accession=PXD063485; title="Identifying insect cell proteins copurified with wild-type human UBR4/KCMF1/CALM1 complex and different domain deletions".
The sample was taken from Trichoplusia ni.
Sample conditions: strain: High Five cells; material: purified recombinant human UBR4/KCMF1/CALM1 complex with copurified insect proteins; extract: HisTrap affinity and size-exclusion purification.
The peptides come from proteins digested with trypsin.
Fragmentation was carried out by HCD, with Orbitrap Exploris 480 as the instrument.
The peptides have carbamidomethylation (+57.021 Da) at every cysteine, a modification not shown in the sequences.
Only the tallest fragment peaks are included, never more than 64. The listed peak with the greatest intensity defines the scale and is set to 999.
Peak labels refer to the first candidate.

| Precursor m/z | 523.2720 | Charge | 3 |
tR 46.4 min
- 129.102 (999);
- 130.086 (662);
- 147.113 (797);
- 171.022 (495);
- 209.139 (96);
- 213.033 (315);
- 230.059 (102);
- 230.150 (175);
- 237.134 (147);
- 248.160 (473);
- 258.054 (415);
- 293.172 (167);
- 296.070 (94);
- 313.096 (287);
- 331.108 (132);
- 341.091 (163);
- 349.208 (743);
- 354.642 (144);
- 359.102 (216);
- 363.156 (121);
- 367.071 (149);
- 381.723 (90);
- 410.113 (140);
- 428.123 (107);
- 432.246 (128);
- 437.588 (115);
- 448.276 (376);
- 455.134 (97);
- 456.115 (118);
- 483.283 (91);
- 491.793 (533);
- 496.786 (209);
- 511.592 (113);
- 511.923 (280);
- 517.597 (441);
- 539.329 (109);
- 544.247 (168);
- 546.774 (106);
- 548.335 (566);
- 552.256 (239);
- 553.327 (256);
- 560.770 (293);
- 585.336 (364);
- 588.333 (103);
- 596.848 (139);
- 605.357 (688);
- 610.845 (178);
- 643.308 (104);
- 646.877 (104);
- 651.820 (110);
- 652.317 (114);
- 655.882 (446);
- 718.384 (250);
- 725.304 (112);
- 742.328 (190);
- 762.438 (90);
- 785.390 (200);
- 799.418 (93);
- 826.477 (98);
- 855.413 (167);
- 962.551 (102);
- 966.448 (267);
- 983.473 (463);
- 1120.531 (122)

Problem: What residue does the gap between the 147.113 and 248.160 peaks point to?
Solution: A difference of 101.047 is observed; it matches threonine (T), residue mass 101.048.

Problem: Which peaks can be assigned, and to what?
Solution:
147.113  y1
248.160  y2
349.208  y3
448.276  y4
585.336  y5
293.172  y5++
826.477  y7
491.793  y8++
548.335  y9++
605.357  y10++
655.882  y11++
437.588  y11+++
258.054  b2
359.102  b3
742.328  b6
855.413  b7
983.473  b8
1120.531  b9
560.770  b9++
129.102  y1-H2O
130.086  y1-NH3
230.150  y2-H2O
483.283  y8-NH3++
539.329  y9-H2O++
596.848  y10-NH3++
646.877  y11-H2O++
341.091  b3-H2O
455.134  b4-H2O
456.115  b4-NH3
725.304  b6-NH3
363.156  b6-NH3++
966.448  b8-NH3
552.256  b9-NH3++
651.820  b11-H2O++
652.317  b11-NH3++
230.059  a2
331.108  a3
517.597  prec-NH3+++
209.139  internal HV-CO
237.134  internal HV

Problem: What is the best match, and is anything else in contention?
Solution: CN(-nh3)TNIRLQHVTTK, fairly high, 90%